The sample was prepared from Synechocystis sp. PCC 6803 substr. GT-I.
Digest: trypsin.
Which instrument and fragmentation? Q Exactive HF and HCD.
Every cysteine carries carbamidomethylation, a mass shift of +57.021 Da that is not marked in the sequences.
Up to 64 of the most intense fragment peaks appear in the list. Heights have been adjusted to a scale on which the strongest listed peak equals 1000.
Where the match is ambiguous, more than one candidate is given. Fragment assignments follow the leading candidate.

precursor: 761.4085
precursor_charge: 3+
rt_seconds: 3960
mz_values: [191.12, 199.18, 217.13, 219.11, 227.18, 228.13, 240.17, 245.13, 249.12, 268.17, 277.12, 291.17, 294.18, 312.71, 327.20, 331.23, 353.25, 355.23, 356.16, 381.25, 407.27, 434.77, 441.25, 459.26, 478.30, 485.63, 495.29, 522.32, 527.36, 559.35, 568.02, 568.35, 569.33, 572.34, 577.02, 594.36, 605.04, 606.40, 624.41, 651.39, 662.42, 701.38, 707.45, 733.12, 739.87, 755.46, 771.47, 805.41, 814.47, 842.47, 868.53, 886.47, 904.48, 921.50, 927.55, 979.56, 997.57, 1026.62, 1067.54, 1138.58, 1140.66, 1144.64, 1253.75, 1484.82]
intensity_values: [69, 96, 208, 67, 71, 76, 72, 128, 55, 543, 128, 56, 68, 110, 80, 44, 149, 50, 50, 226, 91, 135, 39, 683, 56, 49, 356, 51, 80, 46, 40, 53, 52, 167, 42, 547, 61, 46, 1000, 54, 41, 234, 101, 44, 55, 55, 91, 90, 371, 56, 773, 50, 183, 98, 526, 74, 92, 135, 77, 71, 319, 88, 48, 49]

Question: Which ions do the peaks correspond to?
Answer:
624.41,y6
868.53,y8
495.29,b5-H2O
381.25,internal PVLA
904.48,b8
434.77,y8++
312.71,y6++
199.18,a2
997.57,y9
407.27,internal PPVL
771.47,y7
805.41,b7
1144.64,y10
527.36,y5
1067.54,b9
979.56,y9-H2O
1138.58,b10
227.18,b2
294.18,internal PPV
478.30,internal PPVLA
651.39,internal PFPPVL
886.47,b8-H2O
355.23,b3
331.23,y3
441.25,internal FPPV

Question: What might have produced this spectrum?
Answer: LLQTGYEVYAFEPFPPVLAK, probability 99%

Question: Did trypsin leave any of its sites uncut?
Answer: None present.

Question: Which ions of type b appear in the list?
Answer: b2, b3, b7, b8, b9 and b10.

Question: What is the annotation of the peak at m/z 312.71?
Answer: At m/z 312.71: y6++, corresponding to the last 6 residues (PPVLAK), charge 2+.

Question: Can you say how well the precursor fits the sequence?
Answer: A theoretical m/z of 761.4084 puts the error at +0.1 ppm.